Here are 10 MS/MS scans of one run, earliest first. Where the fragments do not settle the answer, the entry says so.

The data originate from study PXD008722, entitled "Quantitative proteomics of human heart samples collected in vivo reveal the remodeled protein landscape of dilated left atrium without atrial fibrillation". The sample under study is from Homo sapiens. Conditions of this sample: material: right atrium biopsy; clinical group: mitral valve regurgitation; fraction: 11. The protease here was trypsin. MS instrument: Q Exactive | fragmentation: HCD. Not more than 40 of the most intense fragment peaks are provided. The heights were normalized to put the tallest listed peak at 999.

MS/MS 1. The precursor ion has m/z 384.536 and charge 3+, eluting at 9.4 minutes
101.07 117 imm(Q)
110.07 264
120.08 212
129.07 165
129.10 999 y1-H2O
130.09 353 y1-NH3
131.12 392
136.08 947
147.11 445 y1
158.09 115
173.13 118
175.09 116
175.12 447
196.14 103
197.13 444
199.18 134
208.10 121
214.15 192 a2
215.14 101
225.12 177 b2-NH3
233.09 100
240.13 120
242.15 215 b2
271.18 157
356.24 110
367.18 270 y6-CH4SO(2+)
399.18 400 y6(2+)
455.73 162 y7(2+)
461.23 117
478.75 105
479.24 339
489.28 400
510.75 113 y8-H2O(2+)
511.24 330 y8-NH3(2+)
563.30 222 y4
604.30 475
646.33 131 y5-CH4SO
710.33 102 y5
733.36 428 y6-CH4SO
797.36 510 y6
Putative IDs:
1) LQISM[Oxidation]C[Carbamidomethyl]QKK | almost certain, 99%
PTMs: oxidation on M5 and carbamidomethylation on C6 | Chemical formula: C47H86N14O15S2 | Matched intensity: 48% | Taxon: Homo sapiens | Residues whose order the peaks leave open: L1-Q2, C6-K8

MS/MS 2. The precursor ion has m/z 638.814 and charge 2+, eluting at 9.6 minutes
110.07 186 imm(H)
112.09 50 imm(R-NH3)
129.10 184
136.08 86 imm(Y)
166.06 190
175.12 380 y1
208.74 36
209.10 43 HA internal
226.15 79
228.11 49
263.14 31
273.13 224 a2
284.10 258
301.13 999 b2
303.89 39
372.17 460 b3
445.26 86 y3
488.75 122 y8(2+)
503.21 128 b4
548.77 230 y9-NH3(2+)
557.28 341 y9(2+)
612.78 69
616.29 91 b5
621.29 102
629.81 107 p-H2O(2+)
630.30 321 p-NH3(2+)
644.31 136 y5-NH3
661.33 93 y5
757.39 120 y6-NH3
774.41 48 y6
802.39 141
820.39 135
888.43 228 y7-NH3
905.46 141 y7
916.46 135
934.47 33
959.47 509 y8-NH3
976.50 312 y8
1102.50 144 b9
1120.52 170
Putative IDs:
1) YHAMISENRR | almost certain, 99%
PTMs: none | Chemical formula: C53H85N19O16S | Matched intensity: 77% | Taxon: Homo sapiens | Residues whose order the peaks leave open: S6-E7, N8-R9

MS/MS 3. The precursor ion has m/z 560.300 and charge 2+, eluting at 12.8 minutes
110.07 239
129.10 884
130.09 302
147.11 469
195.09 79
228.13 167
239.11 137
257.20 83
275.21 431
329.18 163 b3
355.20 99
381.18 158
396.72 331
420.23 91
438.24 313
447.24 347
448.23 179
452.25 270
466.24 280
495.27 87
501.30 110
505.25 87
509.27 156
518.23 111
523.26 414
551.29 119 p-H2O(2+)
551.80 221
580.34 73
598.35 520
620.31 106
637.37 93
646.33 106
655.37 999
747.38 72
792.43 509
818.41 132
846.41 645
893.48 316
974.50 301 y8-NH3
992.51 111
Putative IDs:
1) QSLNC[Carbamidomethyl]LTKR | about even, 40%
2) KAM[Oxidation]EAVAAQGK | less likely, 10%

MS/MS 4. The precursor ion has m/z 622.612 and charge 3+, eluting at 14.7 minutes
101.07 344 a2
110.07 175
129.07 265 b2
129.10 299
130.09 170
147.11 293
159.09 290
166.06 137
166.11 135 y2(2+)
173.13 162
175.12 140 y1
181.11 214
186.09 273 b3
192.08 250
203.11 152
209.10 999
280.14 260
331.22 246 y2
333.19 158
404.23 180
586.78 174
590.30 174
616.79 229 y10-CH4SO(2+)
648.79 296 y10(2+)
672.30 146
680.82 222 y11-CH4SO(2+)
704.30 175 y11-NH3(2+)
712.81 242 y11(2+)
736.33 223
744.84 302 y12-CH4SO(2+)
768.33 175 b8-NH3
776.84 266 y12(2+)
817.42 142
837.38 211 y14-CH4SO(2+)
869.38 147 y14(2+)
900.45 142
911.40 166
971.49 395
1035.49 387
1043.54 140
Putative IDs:
1) GAGQQQSQEM[Oxidation]MEVDRR | about even, 45%
2) GAGQQQSQEMM[Oxidation]EVDRR | about even, 45%
Taxon: Homo sapiens
Probably mixed in: AHAM[Oxidation]AQVDAWK, 2+, precursor 622.30. Ions: y1 147.11, b2 209.10, b3 280.14, y2 333.19, y3 404.23, y7 817.42, b9 911.40, y9 1035.49

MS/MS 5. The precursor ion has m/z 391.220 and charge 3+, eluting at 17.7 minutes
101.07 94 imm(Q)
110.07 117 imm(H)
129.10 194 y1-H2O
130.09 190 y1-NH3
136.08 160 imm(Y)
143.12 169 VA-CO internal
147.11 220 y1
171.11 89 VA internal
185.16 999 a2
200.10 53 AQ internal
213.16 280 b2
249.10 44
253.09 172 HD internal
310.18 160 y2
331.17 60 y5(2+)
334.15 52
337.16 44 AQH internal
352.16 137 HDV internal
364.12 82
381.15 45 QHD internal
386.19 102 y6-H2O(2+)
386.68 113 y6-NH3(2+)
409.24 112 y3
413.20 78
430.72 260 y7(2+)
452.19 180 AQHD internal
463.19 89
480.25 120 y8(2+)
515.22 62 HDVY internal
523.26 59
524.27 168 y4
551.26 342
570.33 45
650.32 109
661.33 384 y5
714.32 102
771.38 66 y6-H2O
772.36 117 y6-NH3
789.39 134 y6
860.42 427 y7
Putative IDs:
1) VLVAQHDVYK | almost certain, 99%
PTMs: none | Chemical formula: C54H86N14O15 | Matched intensity: 84% | Taxon: Homo sapiens | Residues whose order the peaks leave open: V1-L2

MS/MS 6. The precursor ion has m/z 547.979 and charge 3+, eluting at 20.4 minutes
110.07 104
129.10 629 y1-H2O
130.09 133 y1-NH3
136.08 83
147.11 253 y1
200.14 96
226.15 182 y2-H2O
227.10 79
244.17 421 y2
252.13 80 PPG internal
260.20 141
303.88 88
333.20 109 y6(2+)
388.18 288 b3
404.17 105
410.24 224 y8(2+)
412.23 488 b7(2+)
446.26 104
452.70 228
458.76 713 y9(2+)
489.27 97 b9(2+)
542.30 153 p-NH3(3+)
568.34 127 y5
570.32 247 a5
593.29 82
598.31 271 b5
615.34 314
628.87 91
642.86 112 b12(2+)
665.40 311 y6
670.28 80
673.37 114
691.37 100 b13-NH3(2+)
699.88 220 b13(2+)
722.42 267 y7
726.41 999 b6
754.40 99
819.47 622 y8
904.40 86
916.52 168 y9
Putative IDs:
1) AC[Carbamidomethyl]RPIKPPGPPINPK | almost certain, 99%
PTMs: carbamidomethylation on C2 | Chemical formula: C74H124N22O18S | Matched intensity: 79% | Taxon: Homo sapiens | Residues whose order the peaks leave open: A1-R3, P4-I5, P11-I12

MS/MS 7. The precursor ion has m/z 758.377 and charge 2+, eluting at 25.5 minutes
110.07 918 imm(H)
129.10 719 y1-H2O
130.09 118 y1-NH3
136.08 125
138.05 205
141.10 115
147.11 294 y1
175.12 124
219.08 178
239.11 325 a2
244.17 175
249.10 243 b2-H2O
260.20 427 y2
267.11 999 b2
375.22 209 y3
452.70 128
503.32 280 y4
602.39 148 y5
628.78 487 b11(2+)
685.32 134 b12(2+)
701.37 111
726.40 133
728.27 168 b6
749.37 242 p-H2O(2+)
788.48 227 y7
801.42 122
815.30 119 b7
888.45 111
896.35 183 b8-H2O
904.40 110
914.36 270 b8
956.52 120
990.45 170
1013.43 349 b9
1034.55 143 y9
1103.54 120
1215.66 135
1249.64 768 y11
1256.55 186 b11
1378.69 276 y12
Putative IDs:
1) HESQMDSVVKDLK | almost certain, 99%
PTMs: none | Chemical formula: C63H106N18O23S | Matched intensity: 79% | Taxon: Homo sapiens | Residues whose order the peaks leave open: S3-Q4, M5-D6

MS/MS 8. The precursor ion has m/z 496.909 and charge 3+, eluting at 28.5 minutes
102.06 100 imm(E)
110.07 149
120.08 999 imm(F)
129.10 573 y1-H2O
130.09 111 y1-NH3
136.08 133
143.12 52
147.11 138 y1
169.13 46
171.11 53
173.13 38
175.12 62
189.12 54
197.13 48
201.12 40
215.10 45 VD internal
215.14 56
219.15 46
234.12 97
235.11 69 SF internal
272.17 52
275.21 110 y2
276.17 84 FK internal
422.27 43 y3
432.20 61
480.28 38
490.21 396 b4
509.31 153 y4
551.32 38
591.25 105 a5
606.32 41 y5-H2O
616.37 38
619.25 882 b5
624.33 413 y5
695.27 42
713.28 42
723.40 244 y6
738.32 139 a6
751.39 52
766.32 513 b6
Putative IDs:
1) RMSDEFVDSFKK | almost certain, 99%
PTMs: none | Chemical formula: C65H101N17O21S | Matched intensity: 81% | Taxon: Homo sapiens | Residues whose order the peaks leave open: R1-D4

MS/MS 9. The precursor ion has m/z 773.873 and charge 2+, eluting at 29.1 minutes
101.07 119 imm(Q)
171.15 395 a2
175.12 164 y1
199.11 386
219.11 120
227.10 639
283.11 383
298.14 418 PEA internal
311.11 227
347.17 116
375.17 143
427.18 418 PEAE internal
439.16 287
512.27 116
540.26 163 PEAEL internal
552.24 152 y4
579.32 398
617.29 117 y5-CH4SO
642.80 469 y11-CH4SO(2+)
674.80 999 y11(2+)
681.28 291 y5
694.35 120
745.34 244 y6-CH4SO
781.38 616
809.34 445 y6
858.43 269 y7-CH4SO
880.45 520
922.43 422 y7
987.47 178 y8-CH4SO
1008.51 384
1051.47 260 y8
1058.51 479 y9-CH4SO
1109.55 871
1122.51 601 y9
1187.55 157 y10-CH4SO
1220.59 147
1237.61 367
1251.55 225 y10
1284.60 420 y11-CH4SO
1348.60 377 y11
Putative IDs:
1) VVPEAELQEETM[Oxidation]R | almost certain, 99%
PTMs: oxidation on M12 | Chemical formula: C64H107N17O25S | Matched intensity: 57% | Taxon: Homo sapiens | Residues whose order the peaks leave open: E10-M12
Probably mixed in: M[Oxidation]YQTQVSDAGLYR, 2+, precursor 774.36. Ions: b2 311.11, b3 439.16, y5 579.32, y6 694.35, y7 781.38, y8 880.45, y9 1008.51, y10 1109.55, y11 1237.61

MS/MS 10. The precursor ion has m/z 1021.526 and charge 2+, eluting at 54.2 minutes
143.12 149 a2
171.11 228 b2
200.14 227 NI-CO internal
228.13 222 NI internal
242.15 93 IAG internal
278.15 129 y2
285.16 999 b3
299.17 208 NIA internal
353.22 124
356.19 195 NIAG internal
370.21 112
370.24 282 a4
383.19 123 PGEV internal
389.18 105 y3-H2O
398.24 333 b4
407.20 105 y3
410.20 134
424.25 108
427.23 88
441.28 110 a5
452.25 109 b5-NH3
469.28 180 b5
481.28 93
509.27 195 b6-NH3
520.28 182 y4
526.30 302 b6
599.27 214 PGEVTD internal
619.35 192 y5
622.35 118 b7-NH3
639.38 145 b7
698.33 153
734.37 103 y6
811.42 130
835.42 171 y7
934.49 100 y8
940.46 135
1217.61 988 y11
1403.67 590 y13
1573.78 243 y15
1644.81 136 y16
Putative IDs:
1) AVNIAGIGEPGEVTDVIEMK | almost certain, 99%
PTMs: none | Chemical formula: C88H148N22O31S | Matched intensity: 87% | Taxon: Homo sapiens | Residues whose order the peaks leave open: A1-V2, G8-E9, P10-E12, M19-K20